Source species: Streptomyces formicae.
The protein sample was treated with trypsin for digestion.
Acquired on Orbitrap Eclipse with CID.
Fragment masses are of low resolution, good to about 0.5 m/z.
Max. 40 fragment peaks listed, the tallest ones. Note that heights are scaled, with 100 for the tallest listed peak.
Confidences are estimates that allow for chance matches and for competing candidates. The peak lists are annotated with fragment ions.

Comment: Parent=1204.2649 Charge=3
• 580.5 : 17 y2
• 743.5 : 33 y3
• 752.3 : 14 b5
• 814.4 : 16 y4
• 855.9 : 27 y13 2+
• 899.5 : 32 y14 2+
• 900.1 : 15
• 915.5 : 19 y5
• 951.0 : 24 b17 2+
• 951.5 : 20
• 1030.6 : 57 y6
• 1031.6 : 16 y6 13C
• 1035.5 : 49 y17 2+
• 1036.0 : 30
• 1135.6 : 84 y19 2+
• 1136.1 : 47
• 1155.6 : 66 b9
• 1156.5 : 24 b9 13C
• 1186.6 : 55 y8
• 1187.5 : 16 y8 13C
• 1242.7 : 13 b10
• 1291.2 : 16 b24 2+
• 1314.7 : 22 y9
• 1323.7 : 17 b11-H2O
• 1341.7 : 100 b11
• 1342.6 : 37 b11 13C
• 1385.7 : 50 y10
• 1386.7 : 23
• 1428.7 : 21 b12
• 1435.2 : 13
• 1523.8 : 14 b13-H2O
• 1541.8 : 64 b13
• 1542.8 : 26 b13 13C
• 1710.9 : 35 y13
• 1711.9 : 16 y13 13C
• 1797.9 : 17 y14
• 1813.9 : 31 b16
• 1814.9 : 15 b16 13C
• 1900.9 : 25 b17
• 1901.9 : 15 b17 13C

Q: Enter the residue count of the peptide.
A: Length: 30 residues.

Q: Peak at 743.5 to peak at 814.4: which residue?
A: Gap of 70.9 observed, consistent with residue mass 71.0 for alanine (A).

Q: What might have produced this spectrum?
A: (+304.21)-GFDGASC(+57.02)GVSVSIGSQSPDIAQGVDTAYEK(+304.21) (secure, 99%)

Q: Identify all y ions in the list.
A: y2, y3, y4, y5, y6, y8, y9, y10, y13, y14, y17 and y19.

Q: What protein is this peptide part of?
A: S-adenosylmethionine synthase (metK, A0A291Q450), residues 84 to 113.

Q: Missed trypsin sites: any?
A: None present.